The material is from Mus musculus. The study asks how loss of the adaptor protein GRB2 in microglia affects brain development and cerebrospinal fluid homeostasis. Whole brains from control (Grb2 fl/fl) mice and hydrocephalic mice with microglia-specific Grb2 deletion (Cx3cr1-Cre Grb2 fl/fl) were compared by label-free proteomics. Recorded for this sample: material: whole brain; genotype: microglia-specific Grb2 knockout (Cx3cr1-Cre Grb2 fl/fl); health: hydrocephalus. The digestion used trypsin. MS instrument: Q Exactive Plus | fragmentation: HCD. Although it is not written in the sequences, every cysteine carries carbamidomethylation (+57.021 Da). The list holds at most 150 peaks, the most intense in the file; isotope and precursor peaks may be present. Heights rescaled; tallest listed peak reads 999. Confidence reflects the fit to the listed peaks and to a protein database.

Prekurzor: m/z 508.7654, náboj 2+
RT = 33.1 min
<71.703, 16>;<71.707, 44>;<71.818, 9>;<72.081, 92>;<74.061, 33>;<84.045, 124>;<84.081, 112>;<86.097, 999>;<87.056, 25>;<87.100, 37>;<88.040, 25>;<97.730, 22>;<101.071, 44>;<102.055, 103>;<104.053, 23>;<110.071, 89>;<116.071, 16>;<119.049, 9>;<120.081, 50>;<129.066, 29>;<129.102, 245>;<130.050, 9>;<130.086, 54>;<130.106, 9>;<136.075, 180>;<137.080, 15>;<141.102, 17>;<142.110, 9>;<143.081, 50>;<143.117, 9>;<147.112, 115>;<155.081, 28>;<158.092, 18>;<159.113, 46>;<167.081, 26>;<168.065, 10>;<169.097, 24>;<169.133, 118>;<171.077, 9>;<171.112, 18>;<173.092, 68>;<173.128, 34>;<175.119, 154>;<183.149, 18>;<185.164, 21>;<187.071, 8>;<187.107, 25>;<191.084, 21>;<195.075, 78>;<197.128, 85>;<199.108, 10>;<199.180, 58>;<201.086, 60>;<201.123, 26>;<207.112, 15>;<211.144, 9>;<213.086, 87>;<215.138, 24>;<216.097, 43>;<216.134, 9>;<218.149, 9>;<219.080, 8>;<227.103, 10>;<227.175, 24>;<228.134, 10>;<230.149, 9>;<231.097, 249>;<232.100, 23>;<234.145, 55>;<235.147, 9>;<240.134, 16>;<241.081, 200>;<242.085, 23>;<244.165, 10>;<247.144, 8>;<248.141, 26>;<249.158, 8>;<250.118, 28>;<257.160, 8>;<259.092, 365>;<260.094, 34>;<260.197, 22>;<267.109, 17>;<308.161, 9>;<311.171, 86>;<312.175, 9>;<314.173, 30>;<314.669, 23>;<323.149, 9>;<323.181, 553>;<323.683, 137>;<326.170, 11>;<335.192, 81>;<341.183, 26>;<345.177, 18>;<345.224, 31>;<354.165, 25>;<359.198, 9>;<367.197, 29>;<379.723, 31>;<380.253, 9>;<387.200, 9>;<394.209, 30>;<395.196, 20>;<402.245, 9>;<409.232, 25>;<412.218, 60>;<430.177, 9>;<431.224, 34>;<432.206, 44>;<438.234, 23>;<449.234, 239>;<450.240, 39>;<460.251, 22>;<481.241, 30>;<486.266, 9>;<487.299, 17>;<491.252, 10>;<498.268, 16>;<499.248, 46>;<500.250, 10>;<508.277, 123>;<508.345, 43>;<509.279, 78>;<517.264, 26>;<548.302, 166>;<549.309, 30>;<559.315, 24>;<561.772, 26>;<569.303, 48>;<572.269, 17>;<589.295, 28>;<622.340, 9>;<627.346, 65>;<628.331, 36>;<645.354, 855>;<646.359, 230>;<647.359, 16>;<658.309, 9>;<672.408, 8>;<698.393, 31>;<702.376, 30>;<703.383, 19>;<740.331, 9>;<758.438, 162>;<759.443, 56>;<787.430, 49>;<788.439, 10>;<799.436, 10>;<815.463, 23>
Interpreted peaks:
ion	m/z
y_1 +K	147.112
y_2 +S	234.145
y_3 +T	335.192
y_4 +N	449.234
y_5 +V	548.302
y_6 +P	645.354
y_6^2	323.181
y_7 +L	758.438
y_7^2	379.723
b_2 +EE	259.092
y_1-H2O	129.102
y_1-NH3	130.086
y_2-H2O	216.134
y_4-H2O	431.224
y_4-NH3	432.206
y_6-H2O	627.346
y_6-NH3	628.331
y_6-H2O^2	314.173
y_6-NH3^2	314.669
b_2-H2O	241.081
b_3-H2O	354.165
a_1	102.055
a_2	231.097
PV-CO internal	169.133
LP-CO internal	183.149
PV internal	197.128
LP internal	211.144
NT internal	216.097
PVN internal	311.171
PVNT internal	412.218
PVNTS internal	499.248
imm(V)	72.081
imm(T)	74.061
imm(E-H2O)	84.045
imm(K-NH3)	84.081
imm(L/I)	86.097
imm(N)	87.056
imm(L/I) iso1	87.100
y_1-H2O iso1	130.106
a_2 iso1	232.100
y_2 iso1	235.147
b_2-H2O iso1	242.085
b_2 iso1	260.094
PVN internal iso1	312.175
y_6^2 iso1	323.683
y_4 iso1	450.240
PVNTS internal iso1	500.250
y_5 iso1	549.309
y_6 iso1	646.359
y_6 iso2	647.359
y_7 iso1	759.443
Ranking:
- EELPVNTSK, probability 0.99
Elemental formula: C43H73N11O17 | Calculated monoisotopic mass: 1015.5186 Da | Error: -2.3 ppm | Share of listed intensity explained: 69% | Protein: Protein LYRIC (Mtdh, Q80WJ7) | Position in protein: 468-476 | Measured neutral mass: 1015.516 Da